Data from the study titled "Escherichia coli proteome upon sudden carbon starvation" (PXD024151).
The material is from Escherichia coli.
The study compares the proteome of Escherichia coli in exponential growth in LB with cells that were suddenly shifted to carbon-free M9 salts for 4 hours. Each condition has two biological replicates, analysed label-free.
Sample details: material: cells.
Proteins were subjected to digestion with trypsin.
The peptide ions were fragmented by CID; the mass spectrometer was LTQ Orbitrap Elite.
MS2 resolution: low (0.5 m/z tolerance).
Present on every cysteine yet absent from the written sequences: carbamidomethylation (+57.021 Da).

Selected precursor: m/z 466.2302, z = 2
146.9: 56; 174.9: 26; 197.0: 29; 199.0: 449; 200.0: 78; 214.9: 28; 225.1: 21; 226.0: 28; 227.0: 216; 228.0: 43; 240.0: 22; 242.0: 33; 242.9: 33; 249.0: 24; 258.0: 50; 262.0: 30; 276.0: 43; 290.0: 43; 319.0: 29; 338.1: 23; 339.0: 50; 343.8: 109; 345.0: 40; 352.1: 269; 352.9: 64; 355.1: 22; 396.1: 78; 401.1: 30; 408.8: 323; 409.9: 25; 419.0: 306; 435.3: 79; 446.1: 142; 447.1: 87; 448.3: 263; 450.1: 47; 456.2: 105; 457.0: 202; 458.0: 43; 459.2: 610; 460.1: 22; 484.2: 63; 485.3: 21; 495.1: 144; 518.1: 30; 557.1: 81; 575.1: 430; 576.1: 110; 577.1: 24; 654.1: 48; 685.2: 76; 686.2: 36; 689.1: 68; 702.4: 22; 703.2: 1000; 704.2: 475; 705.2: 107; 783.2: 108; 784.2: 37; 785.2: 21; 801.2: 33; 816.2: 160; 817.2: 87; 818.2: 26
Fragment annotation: y3 +EDR at 419.0; y5 +GV at 575.1; y5-H2O at 557.1; b2-H2O at 225.1; b5-H2O at 495.1; prec-H2O²⁺ at 457.0; y5 iso1 at 576.1
Suggested sequence: EINGVEDR
Confidence in the match: confident, 99%
Runners-up: none found
Calculated monoisotopic mass: 930.4407 Da; Share of listed intensity explained: 17%; Cleavages seen: 2 of 7; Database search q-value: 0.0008; Source protein: Chromosomal replication initiator protein DnaA (dnaA, Q8XBZ3); Neutral mass: 930.446 Da